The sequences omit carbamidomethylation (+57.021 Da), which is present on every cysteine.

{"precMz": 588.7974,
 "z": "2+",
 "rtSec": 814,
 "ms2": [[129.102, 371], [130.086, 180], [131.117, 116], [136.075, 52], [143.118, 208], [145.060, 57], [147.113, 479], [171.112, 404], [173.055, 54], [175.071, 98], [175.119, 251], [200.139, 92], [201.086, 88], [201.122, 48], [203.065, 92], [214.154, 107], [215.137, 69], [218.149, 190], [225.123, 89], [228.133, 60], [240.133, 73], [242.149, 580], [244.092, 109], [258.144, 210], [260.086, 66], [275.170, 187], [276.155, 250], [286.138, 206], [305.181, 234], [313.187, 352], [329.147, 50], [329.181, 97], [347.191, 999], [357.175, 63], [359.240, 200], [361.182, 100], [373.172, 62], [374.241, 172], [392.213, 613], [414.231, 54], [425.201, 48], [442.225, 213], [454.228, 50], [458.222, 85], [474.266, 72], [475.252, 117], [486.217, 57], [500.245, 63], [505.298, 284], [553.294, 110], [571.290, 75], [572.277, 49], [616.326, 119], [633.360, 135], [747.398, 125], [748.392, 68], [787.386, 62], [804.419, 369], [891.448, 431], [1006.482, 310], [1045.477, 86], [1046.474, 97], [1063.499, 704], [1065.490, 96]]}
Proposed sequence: LGDSGNQLSSAK (very strong, 99%)
Intensity explained: 61% | Bond coverage: 11 of 11 | Observed mass: 1175.580 Da | Order not fixed by the main ion series: none
Matched peaks: y1-18 at 129.102; y1-17 at 130.086; a2 at 143.118; internal SG at 145.060; y1 at 147.113; b2 at 171.112; internal GD at 173.055; internal SS at 175.071; y2-18 at 200.139; y2-17 at 201.122; internal DS at 203.065; internal QL-28 at 214.154; y2 at 218.149; internal QL at 242.149; a3 at 258.144; internal GDS at 260.086; b3 at 286.138; y3 at 305.181; internal QLS at 329.181; b4 at 373.172; y4 at 392.213; y5 at 505.298; y6-17 at 616.326; y6 at 633.360; y7 at 747.398; y8-17 at 787.386; y8 at 804.419; y9 at 891.448; y10 at 1006.482; y11-17 at 1046.474; y11 at 1063.499

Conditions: Digested with trypsin. Recorded with HCD fragmentation (instrument: Q Exactive).